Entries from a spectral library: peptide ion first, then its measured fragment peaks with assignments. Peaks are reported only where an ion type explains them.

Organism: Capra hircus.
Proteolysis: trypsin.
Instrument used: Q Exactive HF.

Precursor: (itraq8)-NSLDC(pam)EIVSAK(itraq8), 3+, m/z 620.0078
{102.055, 442} (imm. E), {305.209, 313} (cleaved tag), {419.251, 385} (b1), {451.314, 658} (y1), {488.273, 151} (b2-H2O), {506.283, 497} (b2), {522.350, 397} (y2), {591.375, 135} (a3),
{601.356, 109} (b3-H2O), {609.384, 753} (y3), {708.453, 399} (y4), {734.394, 958} (b4), {880.441, 127} (a5), {908.441, 260} (b5), {1009.489, 233} (a6), {1037.483, 999} (b6),
{1150.569, 112} (b7)
Conf.: 90%

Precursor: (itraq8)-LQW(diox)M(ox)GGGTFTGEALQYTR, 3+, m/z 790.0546
{101.071, 357} (imm. Q), {102.055, 318} (imm. E), {159.091, 999} (imm. W), {175.119, 396} (y1), {258.109, 153} (internal GEA), {276.167, 177} (y2), {418.292, 918} (b1), {439.229, 295} (y3),
{546.351, 554} (b2), {567.284, 374} (y4), {680.375, 419} (y5), {751.411, 546} (y6), {764.421, 435} (b3), {880.443, 196} (y7), {937.477, 791} (y8), {1038.523, 479} (y9),
{1185.595, 234} (y10)
Conf.: 90%

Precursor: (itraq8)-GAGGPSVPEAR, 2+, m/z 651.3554
{112.087, 85} (imm. R-NH3), {158.093, 142} (y1-NH3), {175.119, 609} (y1), {199.109, 122} (internal PE-CO), {227.103, 276} (internal PE), {229.130, 207} (y2-NH3), {246.157, 999} (y2), {298.142, 169} (internal PEA),
{305.211, 93} (cleaved tag), {362.230, 540} (b1), {405.270, 188} (a2), {433.269, 216} (b2), {455.225, 666} (y4-NH3), {472.252, 505} (y4), {490.289, 142} (b3), {547.311, 295} (b4),
{571.320, 84} (y5), {703.401, 129} (a6), {713.390, 166} (b6-H2O), {731.393, 335} (b6), {755.406, 193} (y7), {812.433, 229} (y8), {830.465, 229} (b7), {869.447, 287} (y9),
{940.489, 236} (y10), {1056.564, 85} (b9)
Conf.: 99%

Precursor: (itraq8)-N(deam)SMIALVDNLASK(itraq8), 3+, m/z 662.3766
{104.053, 56} (imm. M), {215.103, 58} (internal VD), {230.077, 100} (internal DN), {305.209, 103} (cleaved tag), {328.186, 36} (internal LVD), {329.145, 42} (internal VDN), {343.161, 38} (internal DNL), {420.235, 384} (b1),
{451.313, 251} (y1), {489.256, 35} (b2-H2O), {507.266, 160} (b2), {538.345, 384} (y2), {609.382, 407} (y3), {620.301, 65} (b3-H2O), {638.308, 599} (b3), {722.468, 54} (y4),
{733.373, 35} (b4-H2O), {751.392, 492} (b4), {794.435, 61} (a5), {804.411, 33} (b5-H2O), {822.428, 999} (b5), {907.519, 30} (a6), {934.515, 68} (y6-NH3), {935.513, 437} (b6),
{951.539, 51} (y6), {1034.573, 36} (b7), {1149.611, 59} (b8), {1263.642, 38} (b9)
Conf.: 99%